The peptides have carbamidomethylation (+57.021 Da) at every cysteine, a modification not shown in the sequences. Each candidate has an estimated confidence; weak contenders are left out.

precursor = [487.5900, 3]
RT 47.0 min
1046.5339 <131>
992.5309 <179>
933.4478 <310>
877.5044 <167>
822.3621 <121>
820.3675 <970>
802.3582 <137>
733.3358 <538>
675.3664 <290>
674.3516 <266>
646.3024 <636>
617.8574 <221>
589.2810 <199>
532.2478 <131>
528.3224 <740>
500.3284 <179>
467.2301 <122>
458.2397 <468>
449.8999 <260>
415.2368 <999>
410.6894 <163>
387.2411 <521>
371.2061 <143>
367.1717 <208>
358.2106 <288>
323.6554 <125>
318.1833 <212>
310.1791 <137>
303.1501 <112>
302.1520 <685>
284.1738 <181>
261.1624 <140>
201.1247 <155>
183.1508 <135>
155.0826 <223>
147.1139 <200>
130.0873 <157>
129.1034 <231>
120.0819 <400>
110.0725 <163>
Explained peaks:
mz,ion
147.11,y1 +K
284.17,y2 +H
371.21,y3 +S
458.24,y4 +S
589.28,y5 +M
646.30,y6 +G
323.66,y6++
733.34,y7 +S
367.17,y7++
820.37,y8 +S
410.69,y8++
933.45,y9 +I
467.23,y9++
1046.53,y10 +L
674.35,y13++ +PGF
449.90,y13+++
415.24,b4
528.32,b5 +L
129.10,y1-H2O
130.09,y1-NH3
802.36,y8-H2O
183.15,a2
387.24,a4
500.33,a5
155.08,int(PG)
201.12,int(IS)
261.16,int(FL)
302.15,int(PGF)
318.18,int(GFL)
110.07,H immonium
120.08,F immonium
Hits: {"IPGFLISSGMSSHK": "90%"}
Chemical formula: C65H105N17O19S
Precursor mass error: -0.8 ppm
Intensity explained: 86%
Bond coverage: 11 of 13
Taxon: Homo sapiens
Measured neutral mass: 1459.748 Da

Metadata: Sample species: Homo sapiens. Method used for fragmentation: HCD.